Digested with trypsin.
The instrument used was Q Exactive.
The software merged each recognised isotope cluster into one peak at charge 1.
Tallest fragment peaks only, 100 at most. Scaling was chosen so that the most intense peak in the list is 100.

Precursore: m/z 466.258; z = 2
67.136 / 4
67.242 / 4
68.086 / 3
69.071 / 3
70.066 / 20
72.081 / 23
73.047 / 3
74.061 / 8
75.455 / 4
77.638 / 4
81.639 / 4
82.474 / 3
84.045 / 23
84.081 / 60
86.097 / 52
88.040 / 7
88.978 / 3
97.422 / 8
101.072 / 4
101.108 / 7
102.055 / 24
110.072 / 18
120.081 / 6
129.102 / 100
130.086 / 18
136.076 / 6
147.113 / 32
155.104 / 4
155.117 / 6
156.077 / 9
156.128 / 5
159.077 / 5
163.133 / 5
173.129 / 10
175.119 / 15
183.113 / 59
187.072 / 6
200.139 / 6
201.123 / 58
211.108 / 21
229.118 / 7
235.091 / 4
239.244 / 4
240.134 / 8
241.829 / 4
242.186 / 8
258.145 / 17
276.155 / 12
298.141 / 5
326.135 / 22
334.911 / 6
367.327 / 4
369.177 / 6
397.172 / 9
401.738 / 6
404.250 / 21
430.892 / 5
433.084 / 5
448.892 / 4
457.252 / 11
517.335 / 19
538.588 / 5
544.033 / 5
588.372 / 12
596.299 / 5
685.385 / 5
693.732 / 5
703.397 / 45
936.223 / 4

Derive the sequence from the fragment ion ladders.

The 2+ precursor at m/z 466.258 corresponds to a neutral mass of 930.501 Da.

Start at 19.018 (water plus a proton) and follow the y series from the C-terminus:
y1 147.113: +128.095 = K
y2 276.155: +129.042 = E
y3 404.250: +128.095 = K
y4 517.335: +113.085 = L/I
y5 588.372: +71.037 = A
y6 703.397: +115.025 = D
Interval from the last y ion to the full peptide (MH+): 228.11 = a gap (could be D + L/I, or E + V, or M + P, in either order)

What the steps support is [gap 228.11]DALKEK; they leave the rest open. Any L could be I.

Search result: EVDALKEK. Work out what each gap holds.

228.11: EV, 228.111 by calculation
The peptide's calculated mass is 930.502 Da.

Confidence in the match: firm
Annotated peaks:
147.113	y_1
276.155	y_2
404.250	y_3
517.335	y_4
588.372	y_5
703.397	y_6
401.738	y_7^2
229.118	b_2
129.102	y_1-H2O
130.086	y_1-NH3
258.145	y_2-H2O
685.385	y_6-H2O
211.108	b_2-H2O
326.135	b_3-H2O
397.172	b_4-H2O
102.055	a_1
201.123	a_2
457.252	prec-H2O^2
159.077	int DA-CO
187.072	int DA
242.186	int LK
72.081	imm(V)
84.045	imm(E-H2O)
84.081	imm(K-NH3)
86.097	imm(L/I)
88.040	imm(D)
101.108	imm(K)